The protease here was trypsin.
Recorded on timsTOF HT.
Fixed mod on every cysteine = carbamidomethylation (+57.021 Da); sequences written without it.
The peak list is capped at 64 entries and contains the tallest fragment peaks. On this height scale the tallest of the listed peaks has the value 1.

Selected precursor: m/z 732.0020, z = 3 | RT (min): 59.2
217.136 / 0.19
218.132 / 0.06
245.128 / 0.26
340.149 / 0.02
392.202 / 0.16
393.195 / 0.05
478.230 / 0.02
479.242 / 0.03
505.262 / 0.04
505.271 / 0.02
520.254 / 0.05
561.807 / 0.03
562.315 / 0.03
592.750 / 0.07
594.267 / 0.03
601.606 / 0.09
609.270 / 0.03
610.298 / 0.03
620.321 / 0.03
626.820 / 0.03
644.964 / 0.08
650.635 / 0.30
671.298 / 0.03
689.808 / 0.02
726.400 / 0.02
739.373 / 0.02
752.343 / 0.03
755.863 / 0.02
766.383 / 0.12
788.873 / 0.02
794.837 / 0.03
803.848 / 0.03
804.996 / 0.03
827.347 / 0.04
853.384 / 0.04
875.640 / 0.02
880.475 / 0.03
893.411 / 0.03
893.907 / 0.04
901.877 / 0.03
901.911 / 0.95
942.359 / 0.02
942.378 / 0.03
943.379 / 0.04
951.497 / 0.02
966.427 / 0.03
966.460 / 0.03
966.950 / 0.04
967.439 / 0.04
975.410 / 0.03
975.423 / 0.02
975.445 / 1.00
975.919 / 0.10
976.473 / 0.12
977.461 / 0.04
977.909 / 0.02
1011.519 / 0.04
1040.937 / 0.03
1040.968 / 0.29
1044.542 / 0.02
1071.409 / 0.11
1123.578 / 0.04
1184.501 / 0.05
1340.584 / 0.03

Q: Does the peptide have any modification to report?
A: Yes, the peptide is modified: oxidation on M14 and oxidation on M16.

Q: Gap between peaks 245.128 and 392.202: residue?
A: Taking the difference yields 147.074, in agreement with phenylalanine (F), residue mass 147.068.

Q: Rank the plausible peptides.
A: LMFPVEHGVIEDWM(ox)AM(ox)EK (95%)

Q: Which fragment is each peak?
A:
  827.347 y6
  942.378 y7
  1071.409 y8
  1184.501 y9
  592.750 y9++
  1340.584 y11
  803.848 y13++
  853.384 y14++
  901.911 y15++
  601.606 y15+++
  975.445 y16++
  650.635 y16+++
  1040.968 y17++
  245.128 b2
  392.202 b3
  1123.578 b10
  626.820 b11++
  794.837 y13-H2O++
  893.411 y15-NH3++
  966.427 y16-H2O++
  217.136 a2
  520.254 int PVEHG
  893.907 y15-NH3++ isotope
  943.379 y7 isotope